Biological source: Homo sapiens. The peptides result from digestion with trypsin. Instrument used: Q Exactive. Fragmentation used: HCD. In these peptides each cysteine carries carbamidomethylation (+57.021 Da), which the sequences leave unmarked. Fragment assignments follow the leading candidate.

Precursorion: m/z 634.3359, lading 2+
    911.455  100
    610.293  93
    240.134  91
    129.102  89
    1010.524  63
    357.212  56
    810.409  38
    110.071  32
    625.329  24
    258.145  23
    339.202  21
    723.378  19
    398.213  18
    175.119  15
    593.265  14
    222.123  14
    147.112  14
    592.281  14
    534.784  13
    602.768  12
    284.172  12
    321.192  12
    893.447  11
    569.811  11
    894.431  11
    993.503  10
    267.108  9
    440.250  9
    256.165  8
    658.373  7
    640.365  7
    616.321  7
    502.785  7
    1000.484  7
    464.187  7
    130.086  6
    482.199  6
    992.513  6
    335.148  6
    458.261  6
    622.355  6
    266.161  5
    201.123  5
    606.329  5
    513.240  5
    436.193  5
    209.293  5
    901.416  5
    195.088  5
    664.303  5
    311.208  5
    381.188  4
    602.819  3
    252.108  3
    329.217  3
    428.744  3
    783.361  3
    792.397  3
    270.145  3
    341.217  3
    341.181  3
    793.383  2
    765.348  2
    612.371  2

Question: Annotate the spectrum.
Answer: 147.112 is y1 +K, 284.172 is y2 +H, 398.213 is y3 +N, 513.240 is y4 +D, 610.293 is y5 +P, 723.378 is y6 +L, 810.409 is y7 +S, 911.455 is y8 +T, 1010.524 is y9 +V, 569.811 is y10^2+ +K, 258.145 is b2 +EK, 357.212 is b3 +V, 458.261 is b4 +T, 658.373 is b6 +SL, 129.102 is y1-H2O, 130.086 is y1-NH3, 266.161 is y2-H2O, 381.188 is y3-NH3, 592.281 is y5-H2O, 593.265 is y5-NH3, 792.397 is y7-H2O, 793.383 is y7-NH3, 893.447 is y8-H2O, 894.431 is y8-NH3, 992.513 is y9-H2O, 993.503 is y9-NH3, 240.134 is b2-H2O, 339.202 is b3-H2O, 440.250 is b4-H2O, 640.365 is b6-H2O, 329.217 is a3, 625.329 is p-H2O^2+, 201.123 is internal VT, 252.108 is internal NH, 464.187 is internal PDNH, 110.071 is imm(H)

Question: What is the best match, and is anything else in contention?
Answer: EKVTSLPDNHK - 99%

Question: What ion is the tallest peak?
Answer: The ion y8 gives the peak at m/z 911.455; it corresponds to the last 8 residues (TSLPDNHK), charge 1+.